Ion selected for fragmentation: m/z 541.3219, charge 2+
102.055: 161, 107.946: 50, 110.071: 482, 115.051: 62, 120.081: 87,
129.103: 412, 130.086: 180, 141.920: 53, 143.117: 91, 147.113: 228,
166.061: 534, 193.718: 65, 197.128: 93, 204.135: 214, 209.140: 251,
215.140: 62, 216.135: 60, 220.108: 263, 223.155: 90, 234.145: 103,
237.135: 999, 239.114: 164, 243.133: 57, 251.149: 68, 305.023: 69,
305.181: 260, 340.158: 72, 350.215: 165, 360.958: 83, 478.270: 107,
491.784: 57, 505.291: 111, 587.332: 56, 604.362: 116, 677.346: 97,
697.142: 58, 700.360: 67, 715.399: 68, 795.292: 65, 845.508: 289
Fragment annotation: 147.113: y1, 234.145: y2, 505.291: y5, 604.362: y6, 845.508: y8, 491.784: y9++, 237.135: b2, 350.215: b3, 478.270: b4, 129.103: y1-H2O, 130.086: y1-NH3, 216.135: y2-H2O, 587.332: y6-NH3, 715.399: y7-NH3, 209.140: a2, 223.155: int. HI-CO, 251.149: int. HI, 110.071: immonium H
Shortlist:
- VHIQVGTLSK (very strong, 99%)
Mods: none | Error: +0.1 ppm | Explained intensity: 59% | Cleavages seen: 7 of 9 | Order not fixed by the main ion series: G6-L8

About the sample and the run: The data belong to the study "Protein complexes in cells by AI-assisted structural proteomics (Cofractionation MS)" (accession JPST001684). The analysed material came from Bacillus subtilis subsp. subtilis str. 168. Sample details: strain: 168. The protein sample was treated with trypsin for digestion. The data come from Q Exactive.